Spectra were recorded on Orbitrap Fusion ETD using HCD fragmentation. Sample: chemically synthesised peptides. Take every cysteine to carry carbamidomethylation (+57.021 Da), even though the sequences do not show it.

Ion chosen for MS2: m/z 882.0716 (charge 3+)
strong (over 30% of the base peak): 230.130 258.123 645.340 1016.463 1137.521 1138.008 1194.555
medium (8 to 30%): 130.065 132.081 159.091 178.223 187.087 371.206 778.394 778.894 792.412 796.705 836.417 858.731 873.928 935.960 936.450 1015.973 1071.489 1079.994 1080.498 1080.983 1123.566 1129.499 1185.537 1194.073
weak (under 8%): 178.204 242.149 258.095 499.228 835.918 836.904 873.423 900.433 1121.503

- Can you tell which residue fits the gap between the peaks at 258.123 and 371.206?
  The match is leucine or isoleucine (L/I): gap 113.083, residue mass 113.084.

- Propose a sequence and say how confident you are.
  AWLDQCAEDFREPPHFPCLQK 99%

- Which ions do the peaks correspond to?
  159.091 immonium W; 230.130 a2; 242.149 int. LQ; 258.095 int. PC; 258.123 b2; 371.206 b3; 499.228 int. PCLQ; 645.340 y5; 778.394 y12(2+); 778.894 y12(2+) iso1; 792.412 y6; 835.918 y13(2+); 900.433 y14(2+); 935.960 y15(2+); 936.450 y15(2+) iso1; 1015.973 y16(2+); 1071.489 y17-17(2+); 1079.994 y17(2+); 1080.498 y17(2+) iso1; 1080.983 y17(2+) iso2; 1123.566 y9; 1137.521 y18(2+); 1138.008 y18(2+) iso1; 1185.537 b19(2+); 1194.073 y19(2+)

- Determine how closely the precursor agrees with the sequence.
  Using the theoretical m/z of 882.0739, one obtains an error of -2.6 ppm.

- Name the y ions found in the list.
  y5, y6, y9, y12, y13, y14, y15, y16, y17, y18 and y19.

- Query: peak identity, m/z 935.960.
  The ion y15(2+) accounts for m/z 935.960: the last 15 residues (AEDFREPPHFPCLQK), charge 2+.